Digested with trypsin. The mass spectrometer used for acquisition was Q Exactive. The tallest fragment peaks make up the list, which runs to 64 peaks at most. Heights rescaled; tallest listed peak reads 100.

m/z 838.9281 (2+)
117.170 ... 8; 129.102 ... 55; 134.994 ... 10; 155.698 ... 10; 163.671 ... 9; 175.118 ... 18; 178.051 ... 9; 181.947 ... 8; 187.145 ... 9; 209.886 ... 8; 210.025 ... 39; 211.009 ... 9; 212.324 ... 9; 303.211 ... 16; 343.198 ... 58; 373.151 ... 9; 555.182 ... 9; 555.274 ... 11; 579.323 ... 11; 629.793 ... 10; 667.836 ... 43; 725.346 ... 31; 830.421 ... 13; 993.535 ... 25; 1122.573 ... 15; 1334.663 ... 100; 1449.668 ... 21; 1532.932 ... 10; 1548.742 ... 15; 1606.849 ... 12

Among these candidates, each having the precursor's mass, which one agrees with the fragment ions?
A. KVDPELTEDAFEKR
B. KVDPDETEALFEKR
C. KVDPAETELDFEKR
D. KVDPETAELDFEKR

KVDPDETEALFEKR, option B. Looking at matched b and y ions, we get 9 for A, 12 for B, 9 for C and 9 for D.

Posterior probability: 99%
Ions assigned:
y1 175.118
y2 303.211
b3 343.198
b5 555.274
y4 579.323
y11++ 667.836
y12++ 725.346
prec-NH3++ 830.421
y8 993.535
y9 1122.573
y11 1334.663
y12 1449.668
y13 1548.742